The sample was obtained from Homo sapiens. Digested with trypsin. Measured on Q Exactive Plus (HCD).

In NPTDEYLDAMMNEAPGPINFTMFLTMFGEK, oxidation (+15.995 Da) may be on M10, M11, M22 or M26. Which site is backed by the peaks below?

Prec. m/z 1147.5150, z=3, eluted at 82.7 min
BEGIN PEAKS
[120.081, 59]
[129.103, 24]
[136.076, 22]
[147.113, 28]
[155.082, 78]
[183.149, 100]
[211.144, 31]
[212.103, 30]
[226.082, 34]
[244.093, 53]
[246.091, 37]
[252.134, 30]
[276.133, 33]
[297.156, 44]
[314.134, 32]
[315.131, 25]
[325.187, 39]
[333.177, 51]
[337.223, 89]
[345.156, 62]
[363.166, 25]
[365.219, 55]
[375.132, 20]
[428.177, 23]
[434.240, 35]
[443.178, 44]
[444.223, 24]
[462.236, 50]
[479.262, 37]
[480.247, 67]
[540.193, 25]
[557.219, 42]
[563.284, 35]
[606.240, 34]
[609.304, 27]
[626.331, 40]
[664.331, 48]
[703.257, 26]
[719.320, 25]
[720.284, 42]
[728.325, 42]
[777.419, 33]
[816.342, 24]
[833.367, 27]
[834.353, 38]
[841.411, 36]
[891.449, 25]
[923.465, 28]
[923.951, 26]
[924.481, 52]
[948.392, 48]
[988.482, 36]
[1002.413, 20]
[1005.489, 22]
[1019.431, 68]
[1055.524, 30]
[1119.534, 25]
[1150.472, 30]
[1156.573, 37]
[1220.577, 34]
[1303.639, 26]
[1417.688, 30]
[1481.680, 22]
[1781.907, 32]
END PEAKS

y6 at 728.325, y7 at 841.411 and y8 at 988.482: consistent with M26, not with M22. Evidence: y6 at 728.325, y7 at 841.411 and y8 at 988.482. Fits M26. Does not fit M11. Checked against y6 at 728.325, y7 at 841.411 and y8 at 988.482: M26 fits, no fit for M10. So it is M26: NPTDEYLDAMMNEAPGPINFTMFLTM(ox)FGEK.

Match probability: 0.99
Peak annotations: 120.081: imm(F), 129.103: y1-H2O, 136.076: imm(Y), 147.113: y1, 212.103: b2, 252.134: PGP internal, 314.134: PTD internal, 315.131: NEA internal, 325.187: PIN internal, 333.177: y3, 345.156: NFT-H2O internal, 363.166: NFT internal, 365.219: PGPI internal, 375.132: MNE internal, 428.177: b4, 443.178: PTDE internal, 462.236: y4-H2O, 479.262: PGPIN internal, 480.247: y4, 540.193: b5-NH3, 557.219: b5, 563.284: y5-CH4SO, 606.240: PTDEY internal, 626.331: PGPINF internal, 664.331: y6-CH4SO, 703.257: b6-NH3, 719.320: PTDEYL internal, 720.284: b6, 728.325: y6, 777.419: y7-CH4SO, 816.342: b7-NH3, 833.367: b7, 841.411: y7, 924.481: y8-CH4SO, 948.392: b8, 988.482: y8, 1002.413: b9-NH3, 1019.431: b9, 1055.524: y9-CH4SO, 1150.472: b10, 1156.573: y10-CH4SO, 1220.577: y10, 1303.639: y11-CH4SO, 1417.688: y12-CH4SO, 1481.680: y12